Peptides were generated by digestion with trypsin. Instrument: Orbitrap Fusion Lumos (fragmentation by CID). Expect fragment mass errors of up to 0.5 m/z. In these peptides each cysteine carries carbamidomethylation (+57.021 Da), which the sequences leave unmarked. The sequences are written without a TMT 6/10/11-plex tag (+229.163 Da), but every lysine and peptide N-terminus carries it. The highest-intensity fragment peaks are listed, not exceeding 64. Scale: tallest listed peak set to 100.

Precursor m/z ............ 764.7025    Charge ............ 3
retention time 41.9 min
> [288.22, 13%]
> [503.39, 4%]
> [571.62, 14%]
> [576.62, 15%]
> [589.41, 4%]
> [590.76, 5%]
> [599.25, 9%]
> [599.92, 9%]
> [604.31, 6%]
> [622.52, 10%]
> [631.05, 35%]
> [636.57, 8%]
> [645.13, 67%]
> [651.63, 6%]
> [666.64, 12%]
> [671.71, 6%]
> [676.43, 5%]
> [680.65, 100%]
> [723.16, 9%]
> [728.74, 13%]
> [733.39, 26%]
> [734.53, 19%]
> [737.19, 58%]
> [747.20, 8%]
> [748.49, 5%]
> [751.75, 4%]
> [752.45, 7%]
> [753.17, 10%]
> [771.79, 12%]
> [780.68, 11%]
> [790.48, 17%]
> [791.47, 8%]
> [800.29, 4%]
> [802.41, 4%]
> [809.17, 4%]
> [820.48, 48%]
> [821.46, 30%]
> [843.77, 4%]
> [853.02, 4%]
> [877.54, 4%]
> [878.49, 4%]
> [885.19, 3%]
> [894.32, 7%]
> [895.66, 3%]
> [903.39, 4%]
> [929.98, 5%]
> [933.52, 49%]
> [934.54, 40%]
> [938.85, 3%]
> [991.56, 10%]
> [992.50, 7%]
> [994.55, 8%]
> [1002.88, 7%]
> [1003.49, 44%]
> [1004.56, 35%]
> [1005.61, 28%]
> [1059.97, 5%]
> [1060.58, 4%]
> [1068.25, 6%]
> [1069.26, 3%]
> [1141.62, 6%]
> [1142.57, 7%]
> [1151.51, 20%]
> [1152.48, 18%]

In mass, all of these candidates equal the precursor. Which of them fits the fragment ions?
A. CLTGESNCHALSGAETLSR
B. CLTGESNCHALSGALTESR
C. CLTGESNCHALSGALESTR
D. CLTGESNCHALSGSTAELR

Which one? D, CLTGESNCHALSGSTAELR.

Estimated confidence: 99%
Assigned peaks: {"288.22": "y2", "503.39": "b2", "571.62": "y11++", "589.41": "y5", "604.31": "b3", "645.13": "b9++", "676.43": "y6", "680.65": "b10++", "733.39": "y7", "737.19": "b11++", "780.68": "b12++", "790.48": "b5", "791.47": "b5 isotope", "802.41": "y8-H2O", "820.48": "y8", "821.46": "y8 isotope", "877.54": "b6", "895.66": "y17++", "933.52": "y9", "991.56": "b7", "992.50": "b7 isotope", "1002.88": "b17++", "1141.62": "y11", "1151.51": "b8", "1152.48": "b8 isotope"}